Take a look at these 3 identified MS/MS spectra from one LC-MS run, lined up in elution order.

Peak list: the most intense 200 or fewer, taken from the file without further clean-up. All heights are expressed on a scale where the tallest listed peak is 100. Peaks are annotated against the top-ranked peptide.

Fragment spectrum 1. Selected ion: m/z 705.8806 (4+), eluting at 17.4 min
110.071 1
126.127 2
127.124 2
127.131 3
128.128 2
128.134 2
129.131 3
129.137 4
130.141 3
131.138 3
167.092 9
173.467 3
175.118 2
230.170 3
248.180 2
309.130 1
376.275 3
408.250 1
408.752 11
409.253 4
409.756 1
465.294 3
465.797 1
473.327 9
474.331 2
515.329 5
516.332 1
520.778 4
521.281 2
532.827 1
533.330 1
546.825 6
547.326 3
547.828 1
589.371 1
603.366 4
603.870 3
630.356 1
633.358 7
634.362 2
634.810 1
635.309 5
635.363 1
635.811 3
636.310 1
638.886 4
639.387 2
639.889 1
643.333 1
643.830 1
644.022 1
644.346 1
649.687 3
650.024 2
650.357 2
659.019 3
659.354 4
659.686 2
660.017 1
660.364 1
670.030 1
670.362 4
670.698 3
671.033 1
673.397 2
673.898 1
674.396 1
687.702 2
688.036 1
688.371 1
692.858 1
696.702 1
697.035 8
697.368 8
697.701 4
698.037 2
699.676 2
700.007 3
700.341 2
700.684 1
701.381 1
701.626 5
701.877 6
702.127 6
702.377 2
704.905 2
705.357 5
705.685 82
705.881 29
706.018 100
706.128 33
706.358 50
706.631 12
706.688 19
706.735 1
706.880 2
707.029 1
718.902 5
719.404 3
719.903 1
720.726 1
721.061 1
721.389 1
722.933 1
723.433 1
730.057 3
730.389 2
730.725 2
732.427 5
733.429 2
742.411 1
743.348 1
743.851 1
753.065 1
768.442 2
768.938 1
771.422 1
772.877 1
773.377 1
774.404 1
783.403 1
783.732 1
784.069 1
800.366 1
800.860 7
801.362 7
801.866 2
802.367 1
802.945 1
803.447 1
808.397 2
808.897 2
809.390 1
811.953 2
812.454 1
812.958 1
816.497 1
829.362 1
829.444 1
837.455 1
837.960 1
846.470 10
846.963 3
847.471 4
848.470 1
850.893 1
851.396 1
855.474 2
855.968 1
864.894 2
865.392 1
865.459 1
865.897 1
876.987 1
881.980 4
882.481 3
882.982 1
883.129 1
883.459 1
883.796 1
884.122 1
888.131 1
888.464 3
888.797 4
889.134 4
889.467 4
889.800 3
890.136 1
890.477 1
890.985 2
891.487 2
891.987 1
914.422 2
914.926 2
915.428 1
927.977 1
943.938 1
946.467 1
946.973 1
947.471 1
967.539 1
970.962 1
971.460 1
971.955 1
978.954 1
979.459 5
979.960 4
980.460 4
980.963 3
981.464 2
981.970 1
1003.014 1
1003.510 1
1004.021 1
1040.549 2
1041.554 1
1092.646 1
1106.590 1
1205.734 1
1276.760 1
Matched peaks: 376.275: y1 | 473.327: y2 | 633.358: y3 | 732.427: y4 | 846.470: y5 | 1040.549: y6 | 520.778: y6++ | 643.333: y9++ | 692.858: y10++ | 772.877: y11++ | 808.397: y12++ | 946.467: y14++ | 1003.014: y15++ | 816.497: b3 | 408.752: b3++ | 465.294: b4++ | 1092.646: b5 | 546.825: b5++ | 1205.734: b6 | 603.366: b6++ | 1276.760: b7 | 638.886: b7++ | 718.902: b8++ | 768.442: b9++ | 811.953: b10++ | 855.474: b11++ | 890.985: b12++ | 659.019: b13+++ | 697.035: b14+++ | 730.057: b15+++ | 783.403: b16+++ | 829.444: y5-NH3 | 634.810: y9-NH3++ | 802.945: b10-H2O++ | 881.980: b12-H2O++ | 701.381: precursor-H2O++++ | 701.626: precursor-NH3++++ | 705.881: precursor++++ | 309.130: H(+57.02)N internal | 110.071: Imm-H | 230.170: whole tag | 126.127: tag reporter | 127.124: tag reporter | 127.131: tag reporter | 128.128: tag reporter | 128.134: tag reporter | 129.131: tag reporter | 129.137: tag reporter | 130.141: tag reporter | 131.138: tag reporter | 409.253: b3++ isotope | 409.756: b3++ 2nd isotope | 465.797: b4++ isotope | 474.331: y2 isotope | 521.281: y6++ isotope | 547.326: b5++ isotope | 547.828: b5++ 2nd isotope | 603.870: b6++ isotope | 634.362: y3 isotope | 635.363: y3 2nd isotope | 639.387: b7++ isotope | 639.889: b7++ 2nd isotope | 643.830: y9++ isotope | 659.354: b13+++ isotope | 659.686: b13+++ 2nd isotope | 660.017: b13+++ 3rd isotope | 697.368: b14+++ isotope | 697.701: b14+++ 2nd isotope | 698.037: b14+++ 3rd isotope | 701.877: precursor-NH3++++ isotope | 702.127: precursor-NH3++++ 2nd isotope | 702.377: precursor-NH3++++ 3rd isotope | 706.128: precursor++++ isotope | 719.404: b8++ isotope | 719.903: b8++ 2nd isotope | 730.389: b15+++ isotope | 730.725: b15+++ 2nd isotope | 733.429: y4 isotope | 768.938: b9++ isotope | 773.377: y11++ isotope | 783.732: b16+++ isotope | 784.069: b16+++ 2nd isotope | 803.447: b10-H2O++ isotope | 808.897: y12++ isotope | 812.454: b10++ isotope | 812.958: b10++ 2nd isotope | 847.471: y5 isotope | 848.470: y5 2nd isotope | 855.968: b11++ isotope | 882.481: b12-H2O++ isotope | 882.982: b12-H2O++ 2nd isotope | 891.487: b12++ isotope | 891.987: b12++ 2nd isotope | 946.973: y14++ isotope | 947.471: y14++ 2nd isotope | 1003.510: y15++ isotope | 1041.554: y6 isotope
Peptide matches:
1. (+229.16)-K(+229.16)NDIYIAC(+57.02)VSSAH(+57.02)NVC(+57.02)PK(+229.16) | 0.90
Chemical formula: C114[13C]12H205N30[15N]3O35S2
Calculated monoisotopic mass: 2819.5031 Da
Error: -3.5 ppm
Matched intensity: 41%
Residues whose order the peaks leave open: K1-D3

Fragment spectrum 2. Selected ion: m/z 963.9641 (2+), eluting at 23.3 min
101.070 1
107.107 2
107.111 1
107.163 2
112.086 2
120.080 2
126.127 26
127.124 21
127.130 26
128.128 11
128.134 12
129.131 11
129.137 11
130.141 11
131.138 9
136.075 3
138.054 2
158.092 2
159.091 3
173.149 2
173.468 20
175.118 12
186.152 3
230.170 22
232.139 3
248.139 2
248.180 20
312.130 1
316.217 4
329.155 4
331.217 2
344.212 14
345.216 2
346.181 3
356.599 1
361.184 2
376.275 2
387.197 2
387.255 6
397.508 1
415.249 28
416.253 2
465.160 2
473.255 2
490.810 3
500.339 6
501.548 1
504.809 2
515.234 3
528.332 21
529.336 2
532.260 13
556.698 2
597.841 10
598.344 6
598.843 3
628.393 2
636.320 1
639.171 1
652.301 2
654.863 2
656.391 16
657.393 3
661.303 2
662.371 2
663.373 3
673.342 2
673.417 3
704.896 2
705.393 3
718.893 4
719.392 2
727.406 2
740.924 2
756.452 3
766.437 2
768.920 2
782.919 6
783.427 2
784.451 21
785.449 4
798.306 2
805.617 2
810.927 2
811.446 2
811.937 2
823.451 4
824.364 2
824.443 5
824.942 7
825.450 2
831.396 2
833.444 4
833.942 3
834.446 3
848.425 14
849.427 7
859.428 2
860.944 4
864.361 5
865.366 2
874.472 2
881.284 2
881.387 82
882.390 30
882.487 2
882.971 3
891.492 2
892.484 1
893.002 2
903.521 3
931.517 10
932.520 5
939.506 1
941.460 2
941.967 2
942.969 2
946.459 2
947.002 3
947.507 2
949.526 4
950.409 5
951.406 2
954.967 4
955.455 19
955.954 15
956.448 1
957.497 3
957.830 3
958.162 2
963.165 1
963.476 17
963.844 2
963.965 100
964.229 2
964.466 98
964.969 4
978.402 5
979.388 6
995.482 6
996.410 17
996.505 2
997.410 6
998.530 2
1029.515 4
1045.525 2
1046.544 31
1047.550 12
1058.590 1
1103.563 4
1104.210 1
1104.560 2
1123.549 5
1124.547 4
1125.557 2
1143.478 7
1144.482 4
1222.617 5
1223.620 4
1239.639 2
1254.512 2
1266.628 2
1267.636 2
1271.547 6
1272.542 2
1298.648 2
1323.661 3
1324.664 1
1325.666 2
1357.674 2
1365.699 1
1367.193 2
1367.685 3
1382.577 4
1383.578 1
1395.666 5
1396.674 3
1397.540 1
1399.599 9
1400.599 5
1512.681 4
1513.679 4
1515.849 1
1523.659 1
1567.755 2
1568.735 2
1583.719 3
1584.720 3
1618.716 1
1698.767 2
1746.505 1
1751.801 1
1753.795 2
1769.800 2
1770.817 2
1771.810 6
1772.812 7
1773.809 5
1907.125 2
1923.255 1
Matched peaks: 175.118: y1 | 232.139: y2 | 346.181: y3 | 532.260: y4 | 661.303: y5 | 824.364: y6 | 881.387: y7 | 996.410: y8 | 1143.478: y9 | 1271.547: y10 | 1399.599: y11 | 1512.681: y12 | 1583.719: y13 | 344.212: b1 | 415.249: b2 | 528.332: b3 | 656.391: b4 | 784.451: b5 | 931.517: b6 | 1046.544: b7 | 1103.563: b8 | 1266.628: b9 | 1395.666: b10 | 158.092: y1-NH3 | 329.155: y3-NH3 | 515.234: y4-NH3 | 864.361: y7-NH3 | 978.402: y8-H2O | 979.388: y8-NH3 | 1254.512: y10-NH3 | 1382.577: y11-NH3 | 766.437: b5-H2O | 1029.515: b7-NH3 | 316.217: a1 | 387.255: a2 | 500.339: a3 | 628.393: a4 | 756.452: a5 | 903.521: a6 | 954.967: precursor-H2O++ | 955.455: precursor-NH3++ | 963.965: precursor++ | 465.160: N(+0.98)GYE internal | 101.070: Imm-Q | 112.086: Imm-R-NH3 | 120.080: Imm-F | 136.075: Imm-Y | 159.091: Imm-W | 230.170: whole tag | 126.127: tag reporter | 127.124: tag reporter | 127.130: tag reporter | 128.128: tag reporter | 128.134: tag reporter | 129.131: tag reporter | 129.137: tag reporter | 130.141: tag reporter | 131.138: tag reporter | 345.216: b1 isotope | 416.253: b2 isotope | 529.336: b3 isotope | 657.393: b4 isotope | 785.449: b5 isotope | 865.366: y7-NH3 isotope | 882.390: y7 isotope | 932.520: b6 isotope | 955.954: precursor-NH3++ isotope | 956.448: precursor-NH3++ 2nd isotope | 964.466: precursor++ isotope | 964.969: precursor++ 2nd isotope | 997.410: y8 isotope | 1047.550: b7 isotope | 1104.560: b8 isotope | 1144.482: y9 isotope | 1267.636: b9 isotope | 1272.542: y10 isotope | 1383.578: y11-NH3 isotope | 1396.674: b10 isotope | 1400.599: y11 isotope | 1513.679: y12 isotope | 1584.720: y13 isotope
Peptide matches:
1. (+229.16)-NAIQQFN(+0.98)GYEWNGR | 0.99
Chemical formula: C83[13C]4H124N23[15N]O26
Calculated monoisotopic mass: 1925.9223 Da
Error: -4.5 ppm
Matched intensity: 71%
Residues whose order the peaks leave open: none

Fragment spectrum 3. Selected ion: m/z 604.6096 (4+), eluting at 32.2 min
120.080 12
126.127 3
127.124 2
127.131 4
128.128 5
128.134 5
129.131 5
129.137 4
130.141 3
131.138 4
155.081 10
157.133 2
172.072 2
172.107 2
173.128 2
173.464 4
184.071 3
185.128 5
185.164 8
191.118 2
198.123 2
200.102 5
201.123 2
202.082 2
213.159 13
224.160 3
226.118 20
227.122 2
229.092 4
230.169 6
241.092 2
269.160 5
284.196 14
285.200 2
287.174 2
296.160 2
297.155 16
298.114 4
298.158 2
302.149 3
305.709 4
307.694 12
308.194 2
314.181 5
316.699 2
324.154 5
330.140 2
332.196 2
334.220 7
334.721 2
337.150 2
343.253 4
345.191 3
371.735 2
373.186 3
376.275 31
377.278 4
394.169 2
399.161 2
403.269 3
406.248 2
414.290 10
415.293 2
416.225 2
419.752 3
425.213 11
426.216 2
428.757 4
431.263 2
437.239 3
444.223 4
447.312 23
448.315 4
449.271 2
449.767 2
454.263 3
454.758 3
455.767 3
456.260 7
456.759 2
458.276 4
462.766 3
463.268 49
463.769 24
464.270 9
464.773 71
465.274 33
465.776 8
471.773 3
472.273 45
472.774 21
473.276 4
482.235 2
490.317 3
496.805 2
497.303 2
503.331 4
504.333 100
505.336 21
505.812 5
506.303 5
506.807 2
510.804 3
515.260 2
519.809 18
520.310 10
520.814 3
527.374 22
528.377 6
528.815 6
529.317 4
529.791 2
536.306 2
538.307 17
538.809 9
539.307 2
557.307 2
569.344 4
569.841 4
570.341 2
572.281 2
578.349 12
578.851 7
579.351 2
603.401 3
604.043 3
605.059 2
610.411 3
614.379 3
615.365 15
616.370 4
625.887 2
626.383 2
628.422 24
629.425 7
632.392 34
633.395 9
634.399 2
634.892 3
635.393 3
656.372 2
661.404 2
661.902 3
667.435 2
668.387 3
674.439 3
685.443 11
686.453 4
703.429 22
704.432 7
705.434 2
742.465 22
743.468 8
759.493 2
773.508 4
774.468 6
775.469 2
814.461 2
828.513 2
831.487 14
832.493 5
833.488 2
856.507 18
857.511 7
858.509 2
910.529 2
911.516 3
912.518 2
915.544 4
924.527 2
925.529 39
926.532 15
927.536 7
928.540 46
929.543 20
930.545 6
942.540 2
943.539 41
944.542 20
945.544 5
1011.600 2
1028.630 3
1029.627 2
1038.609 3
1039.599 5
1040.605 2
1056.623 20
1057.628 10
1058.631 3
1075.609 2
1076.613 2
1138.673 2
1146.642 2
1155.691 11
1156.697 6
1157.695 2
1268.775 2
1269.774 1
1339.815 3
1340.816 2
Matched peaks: 376.275: y1 | 447.312: y2 | 224.160: y2++ | 504.333: y3 | 632.392: y4 | 316.699: y4++ | 703.429: y5 | 774.468: y6 | 831.487: y7 | 928.540: y8 | 464.773: y8++ | 1075.609: y9 | 538.307: y9++ | 1146.642: y10 | 343.253: b1 | 414.290: b2 | 527.374: b3 | 628.422: b4 | 685.443: b5 | 742.465: b6 | 856.507: b7 | 943.539: b8 | 1056.623: b9 | 1155.691: b10 | 1268.775: b11 | 1339.815: b12 | 614.379: y4-H2O | 615.365: y4-NH3 | 814.461: y7-NH3 | 911.516: y8-NH3 | 456.260: y8-NH3++ | 529.791: y9-NH3++ | 610.411: b4-H2O | 667.435: b5-H2O | 925.529: b8-H2O | 1038.609: b9-H2O | 1039.599: b9-NH3 | 1138.673: b10-NH3 | 828.513: a7 | 915.544: a8 | 1028.630: a9 | 155.081: PG internal | 157.133: AL-CO internal | 172.072: GN internal | 172.107: AQ-CO internal | 173.128: SL-CO internal | 184.071: NS-H2O internal | 185.128: AL internal | 185.164: LV-CO internal | 200.102: AQ internal | 201.123: SL internal | 202.082: NS internal | 213.159: LV internal | 226.118: PGA internal | 229.092: GGN internal | 284.196: VIA internal | 297.155: PGAA internal | 302.149: FPG internal | 330.140: TGGN internal | 332.196: IAF internal | 373.186: AFPG internal | 425.213: PGAAQ internal | 431.263: VIAF internal | 482.235: PGAAQG internal | 120.080: Imm-F | 230.169: whole tag | 126.127: tag reporter | 127.124: tag reporter | 127.131: tag reporter | 128.128: tag reporter | 128.134: tag reporter | 129.131: tag reporter | 129.137: tag reporter | 130.141: tag reporter | 131.138: tag reporter | 227.122: PGA internal isotope | 285.200: VIA internal isotope | 298.158: PGAA internal isotope | 377.278: y1 isotope | 415.293: b2 isotope | 426.216: PGAAQ internal isotope | 448.315: y2 isotope | 456.759: y8-NH3++ isotope | 465.274: y8++ isotope | 465.776: y8++ 2nd isotope | 505.336: y3 isotope | 528.377: b3 isotope | 538.809: y9++ isotope | 539.307: y9++ 2nd isotope | 616.370: y4-NH3 isotope | 629.425: b4 isotope | 633.395: y4 isotope | 634.399: y4 2nd isotope | 704.432: y5 isotope | 705.434: y5 2nd isotope | 743.468: b6 isotope | 775.469: y6 isotope | 832.493: y7 isotope | 857.511: b7 isotope | 858.509: b7 2nd isotope | 912.518: y8-NH3 isotope | 926.532: b8-H2O isotope | 927.536: b8-H2O 2nd isotope | 929.543: y8 isotope | 930.545: y8 2nd isotope | 944.542: b8 isotope | 945.544: b8 2nd isotope | 1029.627: a9 isotope | 1040.605: b9-NH3 isotope | 1057.628: b9 isotope | 1058.631: b9 2nd isotope | 1076.613: y9 isotope | 1156.697: b10 isotope | 1157.695: b10 2nd isotope | 1269.774: b11 isotope | 1340.816: b12 isotope
Peptide matches:
1. (+229.16)-IALTGGNSLVIAFPGAAQGAK(+229.16) as its M+1 isotope | 0.99
Chemical formula: C104[13C]8H186N26[15N]2O30
Calculated monoisotopic mass: 2413.4099 Da
Matched intensity: 72%
Residues whose order the peaks leave open: none

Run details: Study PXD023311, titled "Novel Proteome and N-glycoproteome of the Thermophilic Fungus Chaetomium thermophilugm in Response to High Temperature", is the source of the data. Sample species: Thermochaetoides thermophila. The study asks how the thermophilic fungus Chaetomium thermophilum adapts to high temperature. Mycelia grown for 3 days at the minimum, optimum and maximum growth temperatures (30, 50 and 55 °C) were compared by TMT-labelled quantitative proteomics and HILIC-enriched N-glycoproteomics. Conditions of this sample: strain: CGMCC 3.17990; material: mycelium; medium: CCM medium; time: 3 days growth; temperature: 30, 50 and 55 °C mixed in one TMT set; fraction: 17. Proteins were digested with trypsin. Setup: Q Exactive Plus, HCD.